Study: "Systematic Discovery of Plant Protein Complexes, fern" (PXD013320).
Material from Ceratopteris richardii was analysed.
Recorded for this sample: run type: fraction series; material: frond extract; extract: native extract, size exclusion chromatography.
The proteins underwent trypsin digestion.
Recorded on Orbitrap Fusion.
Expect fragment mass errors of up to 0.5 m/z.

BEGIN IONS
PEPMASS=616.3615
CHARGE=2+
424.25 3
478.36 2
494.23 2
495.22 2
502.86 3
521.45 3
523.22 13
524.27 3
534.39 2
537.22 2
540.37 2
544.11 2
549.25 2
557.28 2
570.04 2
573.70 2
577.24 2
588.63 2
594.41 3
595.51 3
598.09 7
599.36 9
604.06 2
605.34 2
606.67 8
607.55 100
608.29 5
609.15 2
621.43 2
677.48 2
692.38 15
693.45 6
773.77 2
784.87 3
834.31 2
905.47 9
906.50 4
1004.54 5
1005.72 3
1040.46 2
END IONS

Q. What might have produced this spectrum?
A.
#1 QVVNVASFLVR	near certain, 99%

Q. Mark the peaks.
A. 534.39 is y4; 692.38 is y6; 905.47 is y8; 1004.54 is y9; 502.86 is y9^2+; 540.37 is b5; 424.25 is b4-17; 523.22 is b5-17; 594.41 is b6-17; 1040.46 is b10-17; 607.55 is precursor-18^2+; 524.27 is b5-17 isotope; 693.45 is y6 isotope; 906.50 is y8 isotope; 1005.72 is y9 isotope

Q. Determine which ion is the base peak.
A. m/z 607.55 corresponds to precursor-18^2+, i.e. the whole peptide after loss of water.